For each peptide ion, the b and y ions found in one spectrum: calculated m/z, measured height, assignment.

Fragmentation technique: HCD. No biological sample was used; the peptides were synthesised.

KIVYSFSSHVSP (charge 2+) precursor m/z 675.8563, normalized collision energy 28
```text
116.071 35 (y1)
203.103 37 (y2)
242.186 12 (b2)
341.255 12 (b3)
439.230 5 (y4)
504.318 5 (b4)
525.274 64 (b9++)
574.809 49 (b10++)
618.325 100 (b11++)
760.362 4 (y7)
847.394 8 (y8)
912.483 11 (b8)
1010.458 13 (y9)
1049.542 15 (b9)
1109.526 15 (y10)
1148.610 17 (b10)
1222.610 7 (y11)
```

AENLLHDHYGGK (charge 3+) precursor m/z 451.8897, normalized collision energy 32
```text
147.113 22 (y1)
201.087 82 (b2)
204.134 28 (y2)
261.156 63 (y3)
281.143 6 (y5++)
315.130 22 (b3)
338.656 5 (y6++)
407.186 98 (y7++)
424.219 53 (y4)
428.214 4 (b4)
463.728 59 (y8++)
520.270 26 (y9++)
561.278 63 (y5)
577.291 53 (y10++)
641.812 18 (y11++)
676.305 69 (y6)
793.384 2 (b7)
813.364 100 (y7)
926.448 47 (y8)
1039.532 3 (y9)
```

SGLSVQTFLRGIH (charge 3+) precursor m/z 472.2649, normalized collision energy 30
```text
145.061 32 (b2)
156.077 100 (y1)
258.145 33 (b3)
326.182 8 (y3)
345.177 12 (b4)
422.245 12 (y7++)
482.283 13 (y4)
486.275 37 (y8++)
535.809 22 (y9++)
579.325 72 (y10++)
595.367 22 (y5)
635.867 7 (y11++)
664.378 7 (y12++)
742.436 23 (y6)
843.484 47 (y7)
971.542 28 (y8)
```